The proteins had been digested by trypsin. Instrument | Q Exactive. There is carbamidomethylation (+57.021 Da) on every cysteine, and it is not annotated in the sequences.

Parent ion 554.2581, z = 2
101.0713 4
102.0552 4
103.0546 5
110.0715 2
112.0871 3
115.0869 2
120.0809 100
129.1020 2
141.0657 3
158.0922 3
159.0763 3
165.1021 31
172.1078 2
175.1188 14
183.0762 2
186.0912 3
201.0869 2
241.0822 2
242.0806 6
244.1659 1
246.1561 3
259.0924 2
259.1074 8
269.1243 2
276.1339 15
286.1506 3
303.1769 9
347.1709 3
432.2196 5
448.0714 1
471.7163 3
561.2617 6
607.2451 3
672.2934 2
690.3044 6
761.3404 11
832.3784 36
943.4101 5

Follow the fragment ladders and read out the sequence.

The precursor at m/z 554.2581, charge 2+, has a neutral mass of 1106.502 Da.

From a start of water plus a proton (19.018), the y ions read from the C-terminal end:
y1 175.1188: +156.1010 = R
y2 303.1769: +128.0581 = Q
y3 432.2196: +129.0427 = E
y4 561.2617: +129.0421 = E
y5 690.3044: +129.0427 = E
y6 761.3404: +71.0360 = A
y7 832.3784: +71.0380 = A
Step from the last y ion to MH+: 275.13 = a mass that would fit F + Q, or K + M(+15.99)

Series: b; read from: N-terminus; start: a proton (1.007):
b2 276.1339: +275.1266 = a mass that would fit F + Q, or K + M(+15.99)
b3 347.1709: +71.0370 = A

Result: [275.1266]AAEEEQR, incomplete where a mass is shown.

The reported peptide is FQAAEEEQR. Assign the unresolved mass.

275.1266 Da is FQ, whose residues add up to 275.127.
Peptide mass: 1106.499 Da (calculated).

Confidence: very strong, 99%
Fragment matches:
Q immonium: 101.0713
E immonium: 102.0552
R-NH3 immonium: 112.0871
F immonium: 120.0809
y1-NH3: 158.0922
y1: 175.1188
int. AE-H2O: 183.0762
int. AE: 201.0869
int. EE-H2O: 241.0822
int. EE: 259.0924
b2-NH3: 259.1074
b2: 276.1339
y2-NH3: 286.1506
y2: 303.1769
b3: 347.1709
y3: 432.2196
y8-H2O^2+: 471.7163
y4: 561.2617
y5-H2O: 672.2934
y5: 690.3044
y6: 761.3404
y7: 832.3784
y8-NH3: 943.4101